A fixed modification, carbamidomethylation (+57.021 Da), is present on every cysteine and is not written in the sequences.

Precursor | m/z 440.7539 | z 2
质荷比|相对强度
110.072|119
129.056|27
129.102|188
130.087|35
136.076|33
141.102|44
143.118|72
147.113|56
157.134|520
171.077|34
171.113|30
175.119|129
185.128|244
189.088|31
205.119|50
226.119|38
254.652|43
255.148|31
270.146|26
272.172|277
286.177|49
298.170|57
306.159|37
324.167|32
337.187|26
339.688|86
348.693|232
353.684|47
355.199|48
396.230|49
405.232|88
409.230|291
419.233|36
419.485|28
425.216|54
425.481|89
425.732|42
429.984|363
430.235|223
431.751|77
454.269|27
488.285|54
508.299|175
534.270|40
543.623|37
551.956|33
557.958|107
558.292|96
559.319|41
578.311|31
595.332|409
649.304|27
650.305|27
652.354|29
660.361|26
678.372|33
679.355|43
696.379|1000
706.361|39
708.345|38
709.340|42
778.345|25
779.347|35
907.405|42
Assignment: ALTSVHPR
Certainty: 0.99
Formula: C38H65N13O11
Intensity explained: 65%
Protein: 17-beta-hydroxysteroid dehydrogenase type 6 (HSD17B6, O14756)
Residues the ladder does not order: none
Matched peaks: 696.379 [y6] | 157.134 [a2] | 595.332 [y5] | 409.230 [y3] | 272.172 [y2] | 185.128 [b2] | 348.693 [y6++] | 508.299 [y4] | 175.119 [y1] | 110.072 [imm. H] | 405.232 [y7++] | 339.688 [y6-H2O++] | 431.751 [precursor-H2O++] | 298.170 [y5++] | 425.216 [TSVH internal] | 396.230 [y7-H2O++] | 286.177 [b3] | 355.199 [b4-H2O] | 679.355 [y6-NH3] | 254.652 [y4++] | 171.077 [TS-H2O internal] | 678.372 [y6-H2O] | 324.167 [SVH internal] | 189.088 [TS internal] | 255.148 [y2-NH3] | 454.269 [b5-H2O]

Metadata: Sample organism: Homo sapiens. These are HCD spectra.